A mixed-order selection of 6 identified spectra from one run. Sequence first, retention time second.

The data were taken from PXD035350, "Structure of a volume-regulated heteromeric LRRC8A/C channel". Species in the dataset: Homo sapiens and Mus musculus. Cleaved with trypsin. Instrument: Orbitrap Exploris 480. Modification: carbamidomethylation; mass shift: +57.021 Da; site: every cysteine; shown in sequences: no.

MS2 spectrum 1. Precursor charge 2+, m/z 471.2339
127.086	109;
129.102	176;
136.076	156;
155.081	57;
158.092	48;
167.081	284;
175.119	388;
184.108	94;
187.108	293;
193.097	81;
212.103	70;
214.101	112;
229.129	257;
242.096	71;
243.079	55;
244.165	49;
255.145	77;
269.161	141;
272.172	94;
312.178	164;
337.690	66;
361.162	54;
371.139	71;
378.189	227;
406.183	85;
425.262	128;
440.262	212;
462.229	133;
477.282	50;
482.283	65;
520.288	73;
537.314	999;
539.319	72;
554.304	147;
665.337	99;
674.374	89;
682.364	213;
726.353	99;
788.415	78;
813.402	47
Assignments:
y1: 175.119
y5: 682.364
y2: 312.178
y4: 554.304
p-H2O^2: 462.229
y3: 425.262
y5-NH3: 665.337
b2-H2O: 242.096
b3-NH3: 371.139
b2-NH3: 243.079
y1-NH3: 158.092
y6: 813.402
Proposed peptides:
* QMQEIHR - 99%
Retention time: 22.6 min

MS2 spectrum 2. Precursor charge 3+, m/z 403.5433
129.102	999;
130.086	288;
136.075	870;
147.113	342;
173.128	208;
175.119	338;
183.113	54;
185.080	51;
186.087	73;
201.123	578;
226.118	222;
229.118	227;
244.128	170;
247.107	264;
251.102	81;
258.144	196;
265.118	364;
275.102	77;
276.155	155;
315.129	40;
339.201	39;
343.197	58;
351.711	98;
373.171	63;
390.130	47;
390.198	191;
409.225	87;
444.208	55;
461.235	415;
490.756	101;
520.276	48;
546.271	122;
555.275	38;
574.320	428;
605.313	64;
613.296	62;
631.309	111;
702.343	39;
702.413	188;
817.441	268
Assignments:
y1-H2O: 129.102
Imm-Y: 136.075
a2: 201.123
y5: 574.320
y4: 461.235
y1: 147.113
y1-NH3: 130.086
y7: 817.441
b2: 229.118
y2-H2O: 258.144
y3: 390.198
y6: 702.413
int(DK): 244.128
y2: 276.155
y9-H2O^2: 546.271
y8^2: 490.756
y6^2: 351.711
y7^2: 409.225
int(AN): 186.087
y3-NH3: 373.171
y6-NH3^2: 343.197
y4-NH3: 444.208
int(YDKL): 520.276
int(ANE): 315.129
y9^2: 555.275
Proposed peptides:
* VEYDKLANEK - 99%
Retention time: 37.6 min

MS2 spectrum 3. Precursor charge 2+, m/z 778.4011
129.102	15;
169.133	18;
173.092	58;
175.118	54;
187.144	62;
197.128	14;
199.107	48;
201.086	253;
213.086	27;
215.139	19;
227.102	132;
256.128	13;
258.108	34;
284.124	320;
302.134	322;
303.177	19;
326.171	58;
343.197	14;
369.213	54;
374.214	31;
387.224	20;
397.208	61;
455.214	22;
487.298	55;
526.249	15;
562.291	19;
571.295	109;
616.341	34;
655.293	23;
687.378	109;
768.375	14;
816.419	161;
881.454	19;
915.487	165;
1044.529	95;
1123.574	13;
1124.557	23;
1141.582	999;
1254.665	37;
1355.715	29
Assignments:
y10: 1141.582
b3: 302.134
b3-H2O: 284.124
b2: 201.086
y8: 915.487
y7: 816.419
int(PE): 227.102
y10^2: 571.295
y6: 687.378
y9: 1044.529
int(TL-CO): 187.144
b4-H2O: 397.208
int(PEV): 326.171
a2: 173.092
y4: 487.298
y1: 175.118
int(PE-CO): 199.107
y11: 1254.665
y5: 616.341
y3: 374.214
y12: 1355.715
int(PEVEAE): 655.293
y10-NH3: 1124.557
int(PEVE): 455.214
int(TL): 215.139
y2: 303.177
y10-H2O^2: 562.291
int(PEVEA): 526.249
int(TL-H2O): 197.128
y10-H2O: 1123.574
Proposed peptides:
* AETLPEVEAELAQR - 99%
Retention time: 84.6 min

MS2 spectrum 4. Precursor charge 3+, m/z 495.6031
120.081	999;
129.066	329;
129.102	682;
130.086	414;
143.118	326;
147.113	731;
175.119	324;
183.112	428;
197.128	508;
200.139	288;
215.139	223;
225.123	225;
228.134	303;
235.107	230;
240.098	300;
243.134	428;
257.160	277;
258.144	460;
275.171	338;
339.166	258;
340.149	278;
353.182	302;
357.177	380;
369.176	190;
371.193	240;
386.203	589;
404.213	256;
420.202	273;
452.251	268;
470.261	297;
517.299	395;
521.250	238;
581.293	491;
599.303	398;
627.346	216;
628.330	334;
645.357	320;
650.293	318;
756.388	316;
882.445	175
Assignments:
y1: 147.113
y1-H2O: 129.102
y3-H2O: 386.203
b5-H2O: 581.293
y2-NH3: 258.144
int(EL): 243.134
y1-NH3: 130.086
b5: 599.303
y4: 517.299
b3: 357.177
y2: 275.171
y5-NH3: 628.330
y5: 645.357
y6-NH3: 756.388
b2: 228.134
int(ELQ-H2O): 353.182
b4: 470.261
a2: 200.139
b3-NH3: 340.149
y2-H2O: 257.160
b4-H2O: 452.251
b3-H2O: 339.166
y3: 404.213
int(ELQ): 371.193
int(EL-H2O): 225.123
int(EL-CO): 215.139
y5-H2O: 627.346
Proposed peptides:
* QVELELQQIEQK - 99%
Retention time: 75.8 min

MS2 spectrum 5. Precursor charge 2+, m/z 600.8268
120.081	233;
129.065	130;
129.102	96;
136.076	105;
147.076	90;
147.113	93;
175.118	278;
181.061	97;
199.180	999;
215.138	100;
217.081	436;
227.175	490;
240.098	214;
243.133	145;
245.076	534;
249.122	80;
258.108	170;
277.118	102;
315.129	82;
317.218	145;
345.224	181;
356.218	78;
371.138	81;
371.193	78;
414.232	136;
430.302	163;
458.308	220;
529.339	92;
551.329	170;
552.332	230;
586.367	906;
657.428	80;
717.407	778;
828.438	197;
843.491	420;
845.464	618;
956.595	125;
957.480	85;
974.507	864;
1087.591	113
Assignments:
b2: 245.076
a2: 217.081
y8: 843.491
y4: 430.302
y3: 317.218
y1-H2O: 129.102
y1: 147.113
y6: 657.428
Proposed peptides:
* DELGEQVLGLK - 99%
Likely also present: LLEQMGALAVR [z=2] - y1 175.118, b2 227.175, y3 345.224, b3 356.218, y4 458.308, y6 586.367, y7 717.407, y8 845.464, y9 974.507, y10 1087.591
Retention time: 82.2 min

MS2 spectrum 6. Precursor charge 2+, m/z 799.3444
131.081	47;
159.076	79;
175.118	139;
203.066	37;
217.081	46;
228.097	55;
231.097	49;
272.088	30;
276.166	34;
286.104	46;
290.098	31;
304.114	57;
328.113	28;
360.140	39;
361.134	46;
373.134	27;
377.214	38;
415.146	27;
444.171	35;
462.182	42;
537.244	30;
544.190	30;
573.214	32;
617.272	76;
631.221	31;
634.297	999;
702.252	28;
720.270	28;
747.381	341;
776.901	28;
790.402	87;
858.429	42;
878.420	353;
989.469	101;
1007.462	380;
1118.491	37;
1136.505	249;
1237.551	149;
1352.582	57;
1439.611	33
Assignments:
y5: 634.297
y8: 1007.462
y7: 878.420
y6: 747.381
y9: 1136.505
y10: 1237.551
y1: 175.118
b2: 159.076
y5-NH3: 617.272
y11: 1352.582
int(SDT): 304.114
b3-H2O: 228.097
int(TE): 231.097
a2: 131.081
int(SDT-H2O): 286.104
int(DT): 217.081
b4: 361.134
b5: 462.182
int(TEE): 360.140
y3: 377.214
int(SD): 203.066
y9-H2O: 1118.491
b5-H2O: 444.171
y2: 276.166
y12: 1439.611
b6-H2O: 573.214
int(SSD): 290.098
int(SSD-H2O): 272.088
y4: 537.244
b7-H2O: 702.252
b7: 720.270
Proposed peptides:
* ASSDTEEMLPCTTR - 99%
Retention time: 53.9 min